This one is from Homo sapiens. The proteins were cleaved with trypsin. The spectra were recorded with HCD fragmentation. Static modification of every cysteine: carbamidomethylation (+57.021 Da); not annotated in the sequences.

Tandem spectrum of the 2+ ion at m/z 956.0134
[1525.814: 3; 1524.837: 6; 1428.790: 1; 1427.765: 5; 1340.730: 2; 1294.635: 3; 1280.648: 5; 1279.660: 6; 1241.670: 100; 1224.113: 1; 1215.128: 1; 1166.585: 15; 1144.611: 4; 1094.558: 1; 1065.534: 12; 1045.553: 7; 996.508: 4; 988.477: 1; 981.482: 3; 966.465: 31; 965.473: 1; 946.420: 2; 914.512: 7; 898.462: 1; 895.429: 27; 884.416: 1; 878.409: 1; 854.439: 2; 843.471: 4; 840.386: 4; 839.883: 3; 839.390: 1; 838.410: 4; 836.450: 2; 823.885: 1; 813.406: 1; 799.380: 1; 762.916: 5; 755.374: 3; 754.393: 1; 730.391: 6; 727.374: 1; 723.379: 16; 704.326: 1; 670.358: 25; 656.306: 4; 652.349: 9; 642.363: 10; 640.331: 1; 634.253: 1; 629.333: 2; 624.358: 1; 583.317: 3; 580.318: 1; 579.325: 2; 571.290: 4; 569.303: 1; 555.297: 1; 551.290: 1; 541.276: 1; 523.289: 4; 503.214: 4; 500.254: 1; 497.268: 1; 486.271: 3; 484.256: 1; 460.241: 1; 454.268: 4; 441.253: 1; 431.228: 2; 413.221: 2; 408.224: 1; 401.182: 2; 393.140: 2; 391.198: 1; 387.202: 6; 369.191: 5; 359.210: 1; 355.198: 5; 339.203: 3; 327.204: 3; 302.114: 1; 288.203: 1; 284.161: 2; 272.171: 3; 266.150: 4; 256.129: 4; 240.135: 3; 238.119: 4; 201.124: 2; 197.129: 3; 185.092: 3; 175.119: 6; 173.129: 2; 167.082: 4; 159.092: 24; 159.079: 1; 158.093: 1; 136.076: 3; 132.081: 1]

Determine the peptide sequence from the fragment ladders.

Precursor m/z = 956.0134, charge = 2+, neutral mass = 1910.012 Da.

y series read C-terminus first; origin at water plus a proton (19.018):
y1 175.119: +156.101 = R
y2 272.171: +97.052 = P
y(n) 629.333: +357.162 = residues not identified by this step
y(n) 730.391: +101.058 = T
y(n) 843.471: +113.080 = L/I
y(n) 914.512: +71.041 = A
y(n) 1045.553: +131.041 = M
y(n) 1144.611: +99.058 = V
y(n) 1241.670: +97.059 = P
y(n) 1340.730: +99.060 = V
y(n) 1427.765: +87.035 = S
y(n) 1524.837: +97.072 = P
Going from the last y ion to the whole peptide (MH+): 386.18 = residues not identified by this step

The b series goes from the N-terminus, and its starting value is a proton (1.007):
b(n) 240.135: +239.128 = residues not identified by this step
b(n) 387.202: +147.067 = F
b(n) 484.256: +97.054 = P
b(n) 571.290: +87.034 = S
b(n) 670.358: +99.068 = V
b(n) 1525.814: +855.456 = residues not identified by this step
Delta mass, final b ion to full peptide (MH+ minus water): 367.19 = residues not identified by this step

Between the cleavages of b 1525.814 and y 629.333, by the precursor mass: 243.12 = a gap (could be D + K, or G + W, or R + S, in either order)
Between the cleavages of b 1525.814 and y 272.171, by the precursor mass: 114.04 = N

What the steps support is [239.128]FPSVPVMALT[243.12]NPR; they leave the rest open. Any L could be I.

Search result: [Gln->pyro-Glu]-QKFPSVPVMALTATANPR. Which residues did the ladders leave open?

239.128 = [Gln->pyro-Glu]-QK (calculated 239.127)
243.12 = ATA (calculated 243.122)
Its calculated mass is 1910.008 Da, and the precursor gives 1910.012.

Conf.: 99%
Peak identities:
* 158.093 = y1-NH3
* 167.082 = internal PS-H2O
* 175.119 = y1
* 185.092 = internal PS
* 197.129 = internal VP
* 240.135 = b2
* 266.150 = internal PSV-H2O
* 272.171 = y2
* 284.161 = internal PSV
* 359.210 = a3
* 369.191 = b3-H2O
* 387.202 = b3
* 431.228 = internal FPSV
* 484.256 = b4
* 541.276 = y5-NH3
* 571.290 = b5
* 629.333 = y6
* 642.363 = a6
* 652.349 = b6-H2O
* 670.358 = b6
* 730.391 = y7
* 754.393 = b15-H2O²⁺
* 762.916 = y15²⁺
* 836.450 = y16²⁺
* 843.471 = y8
* 914.512 = y9
* 1045.553 = y10
* 1144.611 = y11
* 1241.670 = y12
* 1340.730 = y13
* 1427.765 = y14
* 1524.837 = y15
* 1525.814 = b15